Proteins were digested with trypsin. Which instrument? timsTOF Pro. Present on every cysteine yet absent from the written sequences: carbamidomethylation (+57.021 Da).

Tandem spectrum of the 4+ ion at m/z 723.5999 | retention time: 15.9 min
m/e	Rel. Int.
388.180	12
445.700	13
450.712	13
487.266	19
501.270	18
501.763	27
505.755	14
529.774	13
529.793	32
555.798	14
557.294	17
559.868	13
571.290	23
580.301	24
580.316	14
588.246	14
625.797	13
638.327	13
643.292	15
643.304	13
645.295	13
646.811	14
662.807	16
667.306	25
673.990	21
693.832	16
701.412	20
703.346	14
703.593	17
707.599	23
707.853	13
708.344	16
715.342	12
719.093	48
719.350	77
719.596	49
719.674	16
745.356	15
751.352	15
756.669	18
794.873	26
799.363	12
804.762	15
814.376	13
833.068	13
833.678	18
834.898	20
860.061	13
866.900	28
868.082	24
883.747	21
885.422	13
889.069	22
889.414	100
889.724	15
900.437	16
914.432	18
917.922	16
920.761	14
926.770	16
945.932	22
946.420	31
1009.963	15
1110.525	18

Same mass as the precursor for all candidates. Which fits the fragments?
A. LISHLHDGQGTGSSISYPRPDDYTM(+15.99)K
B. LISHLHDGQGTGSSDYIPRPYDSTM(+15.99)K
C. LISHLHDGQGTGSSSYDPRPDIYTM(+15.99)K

B: LISHLHDGQGTGSSDYIPRPYDSTM(+15.99)K. How many b and y ions does each candidate match? 14 for A, 17 for B and 14 for C.

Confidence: near certain
Ions assigned: 1110.53 [y9], 693.83 [y11(2+)], 751.35 [y12(2+)], 794.87 [y13(2+)], 866.90 [y15(2+)], 945.93 [y17(2+)], 1009.96 [y18(2+)], 814.38 [y22(3+)], 860.06 [y23(3+)], 645.30 [y23(4+)], 889.07 [y24(3+)], 926.77 [y25(3+)], 701.41 [b6], 501.27 [b9(2+)], 529.77 [b10(2+)], 580.30 [b11(2+)], 834.90 [b16(2+)], 833.07 [b23(3+)], 571.29 [b11-18(2+)], 707.60 [prec-64(4+)], 719.09 [prec-18(4+)], 719.35 [prec-17(4+)], 707.85 [prec-64(4+) isotope], 719.60 [prec-17(4+) isotope]